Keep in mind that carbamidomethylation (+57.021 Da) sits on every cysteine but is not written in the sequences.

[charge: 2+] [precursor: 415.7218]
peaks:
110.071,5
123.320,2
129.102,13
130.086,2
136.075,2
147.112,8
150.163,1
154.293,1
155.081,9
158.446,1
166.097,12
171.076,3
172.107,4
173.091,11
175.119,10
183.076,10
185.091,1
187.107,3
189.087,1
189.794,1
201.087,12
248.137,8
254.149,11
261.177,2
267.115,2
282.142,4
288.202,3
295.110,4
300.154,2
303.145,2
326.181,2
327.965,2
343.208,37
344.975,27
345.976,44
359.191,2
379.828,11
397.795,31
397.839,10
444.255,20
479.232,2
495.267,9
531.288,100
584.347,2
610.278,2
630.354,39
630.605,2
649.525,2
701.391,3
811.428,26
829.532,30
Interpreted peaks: y_5 531.288, y_6 630.354, y_3 343.208, y_4 444.255, b_2 201.087, a_2 173.091, b_2-H2O 183.076, y_1 175.119, b_3-H2O 282.142, ST-H2O internal 171.076, VS internal 187.107, y_7 701.391, b_3 300.154, y_3-NH3 326.181, AVST internal 359.191, ST internal 189.087
Sequences that fit:
- EAVSTPAR, probability 0.99
Mods: none
Calculated mass: 829.4294 Da
Error: -0.4 ppm
Explained intensity: 47%
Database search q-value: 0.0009
Observed mass: 829.429 Da
Stretches of unproven order: P6-A7

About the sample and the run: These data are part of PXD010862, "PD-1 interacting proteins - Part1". The sample under study is from Mus musculus. The study identifies proteins interacting with the coinhibitory receptor PD-1 in primary mouse CD4+ effector T cells by affinity purification of endogenously Twin-Strep-tagged PD-1 followed by mass spectrometry. Cells from PD-1-OST knock-in mice and from wild-type control mice were left unstimulated or treated with pervanadate for 2, 5 or 15 min, in three independent biological replicates. Recorded for this sample: material: CD4+ effector T cells; extract: Strep-Tactin affinity purification of PD-1 complexes. Digestion protease: trypsin. The instrument was Orbitrap Fusion Lumos. Multiply charged fragments may be listed at their singly charged m/z, since the data were charge-deconvoluted.